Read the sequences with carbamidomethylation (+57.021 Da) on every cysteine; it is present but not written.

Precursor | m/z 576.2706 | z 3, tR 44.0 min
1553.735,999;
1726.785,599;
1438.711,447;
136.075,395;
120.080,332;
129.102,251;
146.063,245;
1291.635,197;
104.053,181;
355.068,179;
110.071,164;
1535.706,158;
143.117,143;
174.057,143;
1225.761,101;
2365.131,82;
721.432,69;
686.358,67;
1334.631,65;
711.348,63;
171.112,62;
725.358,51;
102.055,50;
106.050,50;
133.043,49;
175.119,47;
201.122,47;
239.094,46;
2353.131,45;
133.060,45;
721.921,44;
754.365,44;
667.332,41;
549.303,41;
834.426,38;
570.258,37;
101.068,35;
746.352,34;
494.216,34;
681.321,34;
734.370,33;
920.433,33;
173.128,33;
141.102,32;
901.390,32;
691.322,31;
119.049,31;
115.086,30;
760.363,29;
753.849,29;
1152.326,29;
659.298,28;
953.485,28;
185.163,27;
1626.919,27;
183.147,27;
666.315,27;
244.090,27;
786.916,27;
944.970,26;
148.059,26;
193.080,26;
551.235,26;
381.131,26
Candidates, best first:
1) [Acetyl]-MDFSRQSFHRSLSS (prob. 99%)
Elemental formula: C73H111N23O24S
Error: +0.4 ppm
Intensity explained: 61%
Protein match: Keratin, type I cytoskeletal 20 (Krt20, Q9D312)
Location: 1-14
Peak labels: 1553.735 y13+; 1726.785 parent+; 1438.711 y12+; 120.080 imm(F); 146.063 a1+; 1291.635 y11+; 104.053 imm(M); 110.071 imm(H); 1535.706 y13-H2O+; 174.057 b1+; 686.358 y6+; 1334.631 b10+; 711.348 y12-NH3++; 106.050 y1+; 201.122 SL internal; 549.303 y5+; 570.258 parent-H2O+++; 173.128 SL-CO internal; 659.298 b10-NH3++; 193.080 y2+

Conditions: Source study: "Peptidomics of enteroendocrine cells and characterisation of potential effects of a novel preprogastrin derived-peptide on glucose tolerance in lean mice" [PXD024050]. The origin of the sample is Mus musculus. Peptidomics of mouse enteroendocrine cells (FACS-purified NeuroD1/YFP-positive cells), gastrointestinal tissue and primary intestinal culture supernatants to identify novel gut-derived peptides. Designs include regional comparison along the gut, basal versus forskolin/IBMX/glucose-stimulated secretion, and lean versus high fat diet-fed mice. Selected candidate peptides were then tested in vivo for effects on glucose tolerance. These peptides were analyzed without prior protease digestion. The data come from Q Exactive.